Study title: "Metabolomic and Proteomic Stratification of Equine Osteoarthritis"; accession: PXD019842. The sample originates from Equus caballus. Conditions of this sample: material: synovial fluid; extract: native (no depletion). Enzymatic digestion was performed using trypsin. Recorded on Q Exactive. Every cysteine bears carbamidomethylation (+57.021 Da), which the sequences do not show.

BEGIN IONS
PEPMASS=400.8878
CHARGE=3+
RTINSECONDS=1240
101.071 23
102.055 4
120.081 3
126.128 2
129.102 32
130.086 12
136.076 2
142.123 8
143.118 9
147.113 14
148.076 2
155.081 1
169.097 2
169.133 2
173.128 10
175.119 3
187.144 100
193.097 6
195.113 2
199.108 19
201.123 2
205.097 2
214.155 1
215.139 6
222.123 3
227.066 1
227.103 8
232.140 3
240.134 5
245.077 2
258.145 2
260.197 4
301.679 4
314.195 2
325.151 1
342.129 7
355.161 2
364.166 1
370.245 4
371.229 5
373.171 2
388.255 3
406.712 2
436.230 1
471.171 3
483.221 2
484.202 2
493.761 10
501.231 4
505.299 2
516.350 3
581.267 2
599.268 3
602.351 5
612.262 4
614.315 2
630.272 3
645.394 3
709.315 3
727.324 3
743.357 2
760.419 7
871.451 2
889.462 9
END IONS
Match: TLPEDEKQIK, 99%
Modifications: none; Chemical formula: C52H89N13O19; Monoisotopic mass: 1199.6398 Da; Backbone bonds with an ion: 8 of 9; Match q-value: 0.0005; Species: Equus caballus; Cleavage: one end was not made by the enzyme; Stretches of unproven order: T1-L2
Assigned peaks: 187.144 [a2] | 129.102 [y1-H2O] | 101.071 [imm Q] | 199.108 [int PE-CO] | 147.113 [y1] | 130.086 [y1-NH3] | 493.761 [y8++] | 889.462 [y7] | 227.103 [int PE] | 342.129 [int PED] | 760.419 [y6] | 215.139 [b2] | 371.229 [y3-NH3] | 240.134 [int EK-H2O] | 370.245 [y3-H2O] | 260.197 [y2] | 102.055 [imm E] | 501.231 [int DEKQ] | 645.394 [y5] | 471.171 [int PEDE] | 599.268 [int PEDEK] | 516.350 [y4] | 388.255 [y3] | 727.324 [int PEDEKQ] | 355.161 [int DEK-H2O] | 245.077 [int ED] | 871.451 [y7-H2O] | 373.171 [int DEK] | 314.195 [y5-H2O++] | 258.145 [int EK] | 227.066 [int ED-H2O] | 436.230 [y7-H2O++]